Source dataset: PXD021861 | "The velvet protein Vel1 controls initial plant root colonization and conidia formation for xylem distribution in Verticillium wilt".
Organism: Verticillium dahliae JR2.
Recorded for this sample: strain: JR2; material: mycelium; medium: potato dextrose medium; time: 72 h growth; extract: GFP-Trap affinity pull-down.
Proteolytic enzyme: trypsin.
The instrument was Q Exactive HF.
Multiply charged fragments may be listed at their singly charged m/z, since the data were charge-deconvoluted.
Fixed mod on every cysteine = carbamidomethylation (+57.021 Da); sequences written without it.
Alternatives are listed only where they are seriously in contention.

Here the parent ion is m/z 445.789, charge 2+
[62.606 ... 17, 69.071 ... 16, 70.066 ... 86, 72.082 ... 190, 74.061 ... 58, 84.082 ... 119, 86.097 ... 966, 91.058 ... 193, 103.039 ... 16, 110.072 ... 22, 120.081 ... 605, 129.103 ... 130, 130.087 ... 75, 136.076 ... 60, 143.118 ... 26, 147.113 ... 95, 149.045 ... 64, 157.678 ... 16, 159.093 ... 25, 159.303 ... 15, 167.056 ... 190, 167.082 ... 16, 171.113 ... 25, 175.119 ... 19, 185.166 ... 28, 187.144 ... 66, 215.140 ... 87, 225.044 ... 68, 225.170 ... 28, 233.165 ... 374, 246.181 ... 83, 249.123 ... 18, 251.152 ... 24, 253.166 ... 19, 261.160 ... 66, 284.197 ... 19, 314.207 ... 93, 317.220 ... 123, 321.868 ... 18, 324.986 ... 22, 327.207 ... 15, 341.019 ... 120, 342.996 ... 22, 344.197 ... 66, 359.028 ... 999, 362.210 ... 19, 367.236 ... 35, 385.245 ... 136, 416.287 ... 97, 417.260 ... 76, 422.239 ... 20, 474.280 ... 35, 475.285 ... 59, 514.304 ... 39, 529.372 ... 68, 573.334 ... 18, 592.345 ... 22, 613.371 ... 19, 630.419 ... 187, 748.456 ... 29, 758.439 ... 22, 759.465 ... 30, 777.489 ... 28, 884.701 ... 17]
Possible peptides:
  LFTLVAVK	0.99
Modified residues: none; Calculated mass: 889.5637 Da; Matched intensity: 60%; Cleavages seen: 7 of 7; Measured neutral mass: 889.563 Da; Stretches of unproven order: none
Assignments: 72.082 immonium V, 74.061 immonium T, 84.082 immonium K-NH3, 86.097 immonium L/I, 120.081 immonium F, 129.103 y1-H2O, 130.087 y1-NH3, 143.118 int VA-CO, 147.113 y1, 171.113 int VA, 187.144 int TL-CO, 215.140 int TL, 233.165 a2, 246.181 y2, 249.123 int FT, 261.160 b2, 284.197 int LVA, 314.207 int TLV, 317.220 y3, 344.197 b3-H2O, 362.210 b3, 385.245 int TLVA, 416.287 y4, 529.372 y5, 630.419 y6, 777.489 y7